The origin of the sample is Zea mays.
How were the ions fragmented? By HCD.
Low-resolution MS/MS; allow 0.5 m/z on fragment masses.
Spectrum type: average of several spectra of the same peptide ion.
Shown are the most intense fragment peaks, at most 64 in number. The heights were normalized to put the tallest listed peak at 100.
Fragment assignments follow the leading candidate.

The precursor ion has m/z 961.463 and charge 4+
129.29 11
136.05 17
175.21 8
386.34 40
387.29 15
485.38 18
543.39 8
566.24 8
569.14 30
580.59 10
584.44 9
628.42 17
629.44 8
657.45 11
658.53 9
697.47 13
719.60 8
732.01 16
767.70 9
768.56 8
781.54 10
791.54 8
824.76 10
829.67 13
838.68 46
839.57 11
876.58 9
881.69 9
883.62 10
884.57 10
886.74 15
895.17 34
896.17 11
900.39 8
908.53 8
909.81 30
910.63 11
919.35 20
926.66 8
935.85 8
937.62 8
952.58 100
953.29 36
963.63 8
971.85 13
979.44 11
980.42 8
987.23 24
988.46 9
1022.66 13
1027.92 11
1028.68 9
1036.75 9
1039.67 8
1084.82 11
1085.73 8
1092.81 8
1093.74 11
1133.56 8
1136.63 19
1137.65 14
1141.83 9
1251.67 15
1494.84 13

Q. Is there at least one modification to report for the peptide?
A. Yes, it is modified: carbamidomethylation on C27.

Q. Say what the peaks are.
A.
mz,ion
129.29,y1-H2O
136.05,immonium Y
175.21,a2
543.39,b5-NH3
569.14,y9 2+
580.59,b10 2+
628.42,y5
629.44,y5 M+1
697.47,b6
719.60,y12 2+
732.01,b13 2+
781.54,b14 2+
791.54,y6
829.67,y14 2+ or b15-H2O 2+
838.68,b15 2+
886.74,y15 2+
895.17,b16 2+
971.85,y17 2+
987.23,b18 2+
1022.66,b9
1027.92,b19-H2O 2+ or y18 2+
1036.75,b19 2+
1084.82,y19 2+ or b20-H2O 2+
1093.74,b20 2+
1136.63,y9
1137.65,y9 M+1
1141.83,y20 2+
1251.67,y10
1494.84,y13

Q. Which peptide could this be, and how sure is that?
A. DSLDEHIVIHMDGVNILAVNYGSVDGC(cam)QYPRPMK, 99%

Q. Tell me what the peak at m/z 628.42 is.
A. It is y5 at m/z 628.42: the last 5 residues (PRPMK), charge 1+.